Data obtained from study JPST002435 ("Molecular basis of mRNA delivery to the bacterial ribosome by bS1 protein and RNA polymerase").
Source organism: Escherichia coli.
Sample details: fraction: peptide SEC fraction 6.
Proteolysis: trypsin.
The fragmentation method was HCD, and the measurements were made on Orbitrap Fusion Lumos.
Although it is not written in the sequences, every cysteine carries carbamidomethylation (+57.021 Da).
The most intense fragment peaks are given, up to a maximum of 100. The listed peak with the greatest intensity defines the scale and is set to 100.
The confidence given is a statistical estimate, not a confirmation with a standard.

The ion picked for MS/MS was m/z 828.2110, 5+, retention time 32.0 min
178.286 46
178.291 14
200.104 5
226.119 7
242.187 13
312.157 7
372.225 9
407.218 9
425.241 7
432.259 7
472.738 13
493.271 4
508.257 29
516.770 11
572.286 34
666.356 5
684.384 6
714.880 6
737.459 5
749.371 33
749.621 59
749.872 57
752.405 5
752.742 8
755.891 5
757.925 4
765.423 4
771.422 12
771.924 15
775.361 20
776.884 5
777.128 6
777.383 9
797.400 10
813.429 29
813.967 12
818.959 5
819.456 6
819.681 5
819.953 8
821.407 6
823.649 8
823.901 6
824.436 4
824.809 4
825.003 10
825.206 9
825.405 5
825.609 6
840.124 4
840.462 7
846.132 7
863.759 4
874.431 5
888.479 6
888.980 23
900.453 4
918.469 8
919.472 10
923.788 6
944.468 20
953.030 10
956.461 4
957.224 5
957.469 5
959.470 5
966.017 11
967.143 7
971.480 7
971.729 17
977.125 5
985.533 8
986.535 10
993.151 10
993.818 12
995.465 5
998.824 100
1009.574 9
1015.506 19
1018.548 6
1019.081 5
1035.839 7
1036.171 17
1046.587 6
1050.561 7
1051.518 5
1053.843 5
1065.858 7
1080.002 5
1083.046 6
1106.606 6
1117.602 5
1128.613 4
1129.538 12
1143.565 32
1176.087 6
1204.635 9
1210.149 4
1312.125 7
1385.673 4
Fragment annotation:
372.225 y4+
432.259 y8++
1204.635 y11+ +PED
923.788 y23+++
998.824 y25+++ +PQ
684.384 b6+
813.429 b7+ +E
407.218 b7++
944.468 b8+ +M
472.738 b8++
1015.506 b9+ +A
508.257 b9++
1143.565 b10+ +Q
572.286 b10++
824.809 prec-NH3^5
226.119 int. PAG
825.003 prec-NH3^5 M+1
825.206 prec-NH3^5 M+2
825.405 prec-NH3^5 M+3
First choice: RPGYPLEMAQPQYQQWLEDHLTHNPEDLHLQPAGK
Confidence: good, 90%
Could also be: n/a
Modifications: none | Calculated mass: 4135.9963 Da | Mass error: +5.4 ppm | Matched intensity: 32% | Backbone bonds with an ion: 9 of 34 | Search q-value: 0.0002 | Protein match: Nicotinate-nucleotide adenylyltransferase (nadD, Q8XBP0) | Protein's organism: Escherichia coli